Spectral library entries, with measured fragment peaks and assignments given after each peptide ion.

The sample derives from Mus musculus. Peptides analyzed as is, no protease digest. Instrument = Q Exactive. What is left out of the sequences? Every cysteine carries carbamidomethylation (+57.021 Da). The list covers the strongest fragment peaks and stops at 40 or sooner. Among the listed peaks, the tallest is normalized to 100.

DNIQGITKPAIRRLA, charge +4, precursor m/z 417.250
110.0711	5	?
120.0805	12	?
129.1019	20	?
136.0751	7	?
143.1169	6	?
177.1013	3	?
183.1118	3	?
185.0551	7	?
195.0389	3	?
197.1277	2	?
202.0811	2	a2
213.0493	2	b2-17
230.0759	7	b2
230.1488	2	internal TK
238.1174	4	?
242.1487	3	internal IQ
280.1283	4	?
298.1379	3	?
346.9722	2	?
398.7592	13	y7^2+
435.9399	11	?
569.8780	4	?
779.4839	3	y7-17
924.6038	8	y8
1025.6527	45	y9
1046.6528	8	?
1058.6516	3	?
1124.7133	3	?
1195.7585	93	y11
1205.7338	3	?
1234.7471	3	?
1306.7876	100	y12-17
1323.8181	20	y12
1333.7996	14	?
1402.8622	3	?
1436.8972	5	y13
1446.8843	4	?
1516.8845	8	?
1533.9124	7	y14-17
1543.9043	4	?
ID confidence: very high